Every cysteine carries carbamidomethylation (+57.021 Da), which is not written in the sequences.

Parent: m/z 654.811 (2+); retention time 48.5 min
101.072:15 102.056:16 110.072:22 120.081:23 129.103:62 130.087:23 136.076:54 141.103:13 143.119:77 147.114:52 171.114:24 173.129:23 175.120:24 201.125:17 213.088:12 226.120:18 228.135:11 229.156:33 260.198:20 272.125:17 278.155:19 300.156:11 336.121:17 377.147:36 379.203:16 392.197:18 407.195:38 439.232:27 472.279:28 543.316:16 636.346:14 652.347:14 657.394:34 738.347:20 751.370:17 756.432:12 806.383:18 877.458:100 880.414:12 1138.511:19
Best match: GIGSNEDGSITMK (0.99)
Bonds covered: 8 of 12; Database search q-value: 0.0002; Organism: Candida albicans; Observed mass: 1307.607 Da; Residues whose order the peaks leave open: G1-I2, S4-N5, G8-I10
Labelled peaks: 147.114 -> y1 | 278.155 -> y2 | 379.203 -> y3 | 636.346 -> y6 | 751.370 -> y7 | 880.414 -> y8 | 1138.511 -> y11 | 171.114 -> b2 | 228.135 -> b3 | 129.103 -> y1-H2O | 130.087 -> y1-NH3 | 143.119 -> a2 | 102.056 -> immonium E
Likely interfering peptide: KYGQSAGNVGDEGGVAPDIK [z=3] - 260.198 -> y2 | 472.279 -> y4 | 543.316 -> y5 | 756.432 -> y8 | 806.383 -> b8

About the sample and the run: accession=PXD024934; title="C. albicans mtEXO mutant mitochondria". In terms of species, the sample is from Candida albicans. Sample conditions: material: isolated mitochondria; extract: FASP trypsin digest. Digestion enzyme: trypsin. Spectra were acquired by HCD fragmentation; the instrument was LTQ Orbitrap Elite.